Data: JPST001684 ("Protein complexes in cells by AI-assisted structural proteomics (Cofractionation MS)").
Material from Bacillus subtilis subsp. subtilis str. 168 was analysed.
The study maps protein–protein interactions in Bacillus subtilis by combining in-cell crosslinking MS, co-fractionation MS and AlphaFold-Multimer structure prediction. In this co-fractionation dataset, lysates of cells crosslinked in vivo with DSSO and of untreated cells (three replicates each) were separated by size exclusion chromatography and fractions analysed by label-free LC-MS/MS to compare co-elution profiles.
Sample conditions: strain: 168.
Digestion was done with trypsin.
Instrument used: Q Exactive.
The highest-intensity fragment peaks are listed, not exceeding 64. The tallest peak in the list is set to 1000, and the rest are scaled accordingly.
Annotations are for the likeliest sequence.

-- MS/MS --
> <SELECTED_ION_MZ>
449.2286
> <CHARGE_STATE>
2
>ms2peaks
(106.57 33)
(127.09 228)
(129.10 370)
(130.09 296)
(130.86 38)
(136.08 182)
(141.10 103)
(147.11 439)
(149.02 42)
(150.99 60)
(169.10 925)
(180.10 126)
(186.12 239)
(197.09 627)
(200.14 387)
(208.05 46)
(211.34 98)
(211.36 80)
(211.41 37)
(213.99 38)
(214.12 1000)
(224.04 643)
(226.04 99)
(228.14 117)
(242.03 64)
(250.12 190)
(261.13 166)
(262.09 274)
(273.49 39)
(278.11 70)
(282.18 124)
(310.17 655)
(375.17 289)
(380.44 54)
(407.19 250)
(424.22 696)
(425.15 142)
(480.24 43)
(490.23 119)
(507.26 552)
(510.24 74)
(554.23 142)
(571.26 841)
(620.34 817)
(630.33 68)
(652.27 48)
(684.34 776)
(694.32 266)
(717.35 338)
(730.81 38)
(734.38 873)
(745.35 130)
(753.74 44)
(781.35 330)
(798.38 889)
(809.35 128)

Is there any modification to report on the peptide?
Yes, namely oxidation on M4.

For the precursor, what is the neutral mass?
896.443 Da, calculated as (m/z − 1.00728) × 2.

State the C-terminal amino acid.
Residue: lysine (K).

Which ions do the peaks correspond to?
ion	m/z
y1 +K	147.11
y2 +Y	310.17
y3 +N	424.22
y4 +M(ox)	571.26
y5 +I	684.34
y6 +N	798.38
b2 +VN	214.12
y1-18	129.10
y1-17	130.09
y3-17	407.19
y4-64	507.26
y4-17	554.23
y5-64	620.34
y6-64	734.38
y6-17	781.35
b2-17	197.09
a2	186.12
NI-28 internal	200.14
NI internal	228.14
NY-28 internal	250.12
IM(ox) internal	261.13
M(ox)N internal	262.09
NY internal	278.11
NIM(ox) internal	375.17
M(ox)NY internal	425.15
immonium Y	136.08

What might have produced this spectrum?
#1 VNIM(ox)NYK - 99%

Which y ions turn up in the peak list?
y1, y2, y3, y4, y5 and y6.

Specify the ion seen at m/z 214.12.
The peak at m/z 214.12 is the ion b2, which here means the first 2 residues (VN), charge 1+.

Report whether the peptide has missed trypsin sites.
None.

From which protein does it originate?
Large ribosomal subunit protein uL23 (rplW, P42924), residues 54 to 60.